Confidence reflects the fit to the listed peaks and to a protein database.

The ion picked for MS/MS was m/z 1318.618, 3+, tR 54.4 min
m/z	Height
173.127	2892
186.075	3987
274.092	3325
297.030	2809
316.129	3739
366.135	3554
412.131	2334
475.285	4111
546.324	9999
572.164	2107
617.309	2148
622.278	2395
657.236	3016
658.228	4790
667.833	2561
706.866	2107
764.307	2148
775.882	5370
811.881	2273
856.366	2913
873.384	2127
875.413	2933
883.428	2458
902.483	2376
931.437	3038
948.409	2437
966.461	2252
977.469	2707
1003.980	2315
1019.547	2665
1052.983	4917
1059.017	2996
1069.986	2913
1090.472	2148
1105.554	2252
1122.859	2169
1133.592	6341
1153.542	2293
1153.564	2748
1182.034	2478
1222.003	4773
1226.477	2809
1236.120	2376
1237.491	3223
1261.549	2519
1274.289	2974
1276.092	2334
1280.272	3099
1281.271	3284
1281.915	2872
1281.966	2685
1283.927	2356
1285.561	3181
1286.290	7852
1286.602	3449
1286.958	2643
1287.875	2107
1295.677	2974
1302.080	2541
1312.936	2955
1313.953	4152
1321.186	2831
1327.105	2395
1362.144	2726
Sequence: LPLQQHETASQTS(ph)FPDVYNEGTQAVTEENIASLQK (speculative); alternatively LPLQQHETASQTSFPDVYNEGTQAVT(ph)EENIASLQK (speculative)
Neutral mass: 3952.832 Da
Fragment annotation (first sequence):
475.285,y4
546.324,y5
617.309,b11++
667.833,b12++
706.866,y13-H2O++
775.882,b14-H3PO4++
873.384,b15++
902.483,y8
931.437,b17-H3PO4++
1052.983,b18-H2O++
1069.986,b19-H3PO4++
1105.554,b10
1153.564,y21++
1302.080,y23-NH3++
1312.936,p-NH3+++

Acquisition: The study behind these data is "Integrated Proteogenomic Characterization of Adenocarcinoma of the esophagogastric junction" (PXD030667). The biological material was derived from Homo sapiens. The digesting enzyme was trypsin. The mass spectrometer used for acquisition was autoflex.